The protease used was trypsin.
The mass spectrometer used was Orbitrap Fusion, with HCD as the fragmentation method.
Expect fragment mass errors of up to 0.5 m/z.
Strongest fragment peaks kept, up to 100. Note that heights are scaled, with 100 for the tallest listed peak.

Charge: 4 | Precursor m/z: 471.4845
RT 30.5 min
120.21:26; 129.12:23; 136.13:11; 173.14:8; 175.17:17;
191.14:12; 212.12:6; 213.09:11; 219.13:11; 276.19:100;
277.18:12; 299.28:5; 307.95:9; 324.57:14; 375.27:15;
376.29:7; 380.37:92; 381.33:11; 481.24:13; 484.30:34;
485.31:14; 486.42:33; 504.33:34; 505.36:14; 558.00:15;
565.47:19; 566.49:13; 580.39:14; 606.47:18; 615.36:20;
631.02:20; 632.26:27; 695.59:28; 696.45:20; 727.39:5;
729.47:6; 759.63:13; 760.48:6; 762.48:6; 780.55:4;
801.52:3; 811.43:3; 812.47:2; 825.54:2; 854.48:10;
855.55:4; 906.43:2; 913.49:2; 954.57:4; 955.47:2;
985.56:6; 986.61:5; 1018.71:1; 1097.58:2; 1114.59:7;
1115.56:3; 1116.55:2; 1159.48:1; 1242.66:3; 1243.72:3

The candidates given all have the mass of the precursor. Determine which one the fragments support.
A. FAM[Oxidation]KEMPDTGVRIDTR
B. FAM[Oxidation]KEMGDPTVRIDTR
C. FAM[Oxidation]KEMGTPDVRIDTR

C; FAM[Oxidation]KEMGTPDVRIDTR.

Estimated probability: 0.95
Explained peaks: 276.19 [y2]; 380.37 [y6^2]; 504.33 [y4]; 486.42 [y8^2]; 695.59 [y12^2]; 120.21 [Imm-F]; 631.02 [y11^2]; 565.47 [y10^2]; 175.17 [y1]; 324.57 [y8^3]; 759.63 [y6 or y13^2]; 191.14 [a2]; 219.13 [b2]; 954.57 [y8-NH3]; 1242.66 [y11-H2O]; 811.43 [b7]; 1243.72 [y11-H2O 13C]; 955.47 [y8-NH3 13C]